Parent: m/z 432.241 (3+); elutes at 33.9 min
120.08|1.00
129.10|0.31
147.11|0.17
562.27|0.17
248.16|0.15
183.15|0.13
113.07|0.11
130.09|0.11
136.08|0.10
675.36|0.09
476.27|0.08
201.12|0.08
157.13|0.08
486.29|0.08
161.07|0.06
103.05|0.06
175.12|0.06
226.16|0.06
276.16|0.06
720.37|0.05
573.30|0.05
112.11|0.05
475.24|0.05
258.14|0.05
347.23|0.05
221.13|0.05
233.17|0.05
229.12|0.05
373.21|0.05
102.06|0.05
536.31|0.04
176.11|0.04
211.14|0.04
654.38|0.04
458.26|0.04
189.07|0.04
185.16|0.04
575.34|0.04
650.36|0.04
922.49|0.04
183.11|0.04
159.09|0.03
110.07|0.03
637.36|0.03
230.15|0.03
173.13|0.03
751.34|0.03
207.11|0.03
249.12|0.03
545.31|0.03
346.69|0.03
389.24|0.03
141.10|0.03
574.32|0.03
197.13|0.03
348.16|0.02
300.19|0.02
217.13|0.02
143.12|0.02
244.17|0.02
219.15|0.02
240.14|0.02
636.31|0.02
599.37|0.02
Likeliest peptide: FPKAEFVEVTK
Assignment confidence: confident
Chemical formula: C62H95N13O17
Share of listed intensity explained: 55%
Bond coverage: 8 of 10
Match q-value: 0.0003
Organism: Bos taurus
Order taken from the database: P2-K3, A4-E5
Peak annotations: 102.06 [imm E] | 120.08 [imm F] | 129.10 [y1-H2O] | 130.09 [y1-NH3] | 147.11 [y1] | 173.13 [int(VT-CO)] | 183.11 [int(VT-H2O)] | 201.12 [int(VT)] | 217.13 [a2] | 226.16 [int(PK)] | 229.12 [int(VE)] | 230.15 [y2-H2O] | 248.16 [y2] | 347.23 [y3] | 348.16 [int(AEF)] | 458.26 [y4-H2O] | 476.27 [y4] | 545.31 [a5] | 573.30 [b5] | 574.32 [y10++] | 575.34 [y5] | 720.37 [b6] | 922.49 [y8]

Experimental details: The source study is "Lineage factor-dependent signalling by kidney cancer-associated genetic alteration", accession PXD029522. Organism of origin: Homo sapiens. Experimental condition: material: cells; health: clear cell renal cell carcinoma; treatment: anti-PAX8 pull-down. Proteolytic enzyme: trypsin. Fragmentation by HCD; spectra measured on Q Exactive.